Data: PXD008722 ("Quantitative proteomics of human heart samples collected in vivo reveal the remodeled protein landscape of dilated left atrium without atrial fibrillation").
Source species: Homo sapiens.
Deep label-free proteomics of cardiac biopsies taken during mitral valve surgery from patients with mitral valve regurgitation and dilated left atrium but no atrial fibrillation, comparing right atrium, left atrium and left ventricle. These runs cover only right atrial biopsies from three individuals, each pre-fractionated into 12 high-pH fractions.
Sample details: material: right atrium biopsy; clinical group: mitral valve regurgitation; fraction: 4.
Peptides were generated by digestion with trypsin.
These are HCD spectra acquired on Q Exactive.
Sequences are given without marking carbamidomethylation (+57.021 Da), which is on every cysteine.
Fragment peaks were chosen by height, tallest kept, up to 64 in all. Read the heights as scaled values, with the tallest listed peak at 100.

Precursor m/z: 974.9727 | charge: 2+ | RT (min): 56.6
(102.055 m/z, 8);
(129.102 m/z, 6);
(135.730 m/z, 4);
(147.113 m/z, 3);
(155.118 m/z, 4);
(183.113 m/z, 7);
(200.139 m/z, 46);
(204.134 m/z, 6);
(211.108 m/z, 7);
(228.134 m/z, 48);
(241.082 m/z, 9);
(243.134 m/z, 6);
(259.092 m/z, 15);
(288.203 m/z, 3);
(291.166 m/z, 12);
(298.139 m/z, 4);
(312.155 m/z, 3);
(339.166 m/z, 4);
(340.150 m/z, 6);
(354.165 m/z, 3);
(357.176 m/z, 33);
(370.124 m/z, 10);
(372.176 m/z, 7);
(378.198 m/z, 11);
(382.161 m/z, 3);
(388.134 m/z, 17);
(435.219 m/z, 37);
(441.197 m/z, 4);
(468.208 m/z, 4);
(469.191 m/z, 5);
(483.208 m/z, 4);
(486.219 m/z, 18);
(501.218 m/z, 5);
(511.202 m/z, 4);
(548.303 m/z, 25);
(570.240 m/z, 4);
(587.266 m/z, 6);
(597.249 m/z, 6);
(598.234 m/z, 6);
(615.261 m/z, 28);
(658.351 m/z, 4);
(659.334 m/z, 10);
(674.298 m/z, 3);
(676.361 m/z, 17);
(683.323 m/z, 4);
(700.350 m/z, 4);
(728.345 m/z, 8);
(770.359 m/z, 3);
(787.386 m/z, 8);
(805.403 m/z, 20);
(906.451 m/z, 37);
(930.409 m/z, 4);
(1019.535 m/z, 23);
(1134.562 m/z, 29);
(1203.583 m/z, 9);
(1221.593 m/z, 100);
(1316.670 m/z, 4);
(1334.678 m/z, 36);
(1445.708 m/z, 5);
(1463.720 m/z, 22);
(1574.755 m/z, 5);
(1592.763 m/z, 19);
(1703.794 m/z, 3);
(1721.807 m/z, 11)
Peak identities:
147.113 → y1
204.134 → y2
291.166 → y3
378.198 → y4
435.219 → y5
548.303 → y6
676.361 → y7
805.403 → y8
906.451 → y9
1019.535 → y10
1134.562 → y11
1221.593 → y12
1334.678 → y13
1463.720 → y14
1592.763 → y15
1721.807 → y16
228.134 → b2
357.176 → b3
486.219 → b4
615.261 → b5
728.345 → b6
930.409 → b8
129.102 → y1-H2O
658.351 → y7-H2O
659.334 → y7-NH3
787.386 → y8-H2O
1203.583 → y12-H2O
1316.670 → y13-H2O
1445.708 → y14-H2O
1574.755 → y15-H2O
1703.794 → y16-H2O
211.108 → b2-NH3
339.166 → b3-H2O
340.150 → b3-NH3
468.208 → b4-H2O
469.191 → b4-NH3
597.249 → b5-H2O
598.234 → b5-NH3
200.139 → a2
587.266 → a5
700.350 → a6
241.082 → internal Q[Deamidated]E-H2O
243.134 → internal LQ[Deamidated]
259.092 → internal Q[Deamidated]E
354.165 → internal LQ[Deamidated]E-H2O
370.124 → internal Q[Deamidated]EE-H2O
372.176 → internal LQ[Deamidated]E
388.134 → internal Q[Deamidated]EE
501.218 → internal LQ[Deamidated]EE
102.055 → imm(E)
Shortlist:
#1 NLQ[Deamidated]EEISDLTEQLGSSGK - 99%
Mods: deamidation on Q3 | Calculated monoisotopic mass: 1947.9273 Da | Share of listed intensity explained: 93% | Cleavages seen: 16 of 17 | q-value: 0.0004 | Source protein: Myosin-7 (MYH7, P12883) | Protein positions: 1504-1521 | Protein's organism: Homo sapiens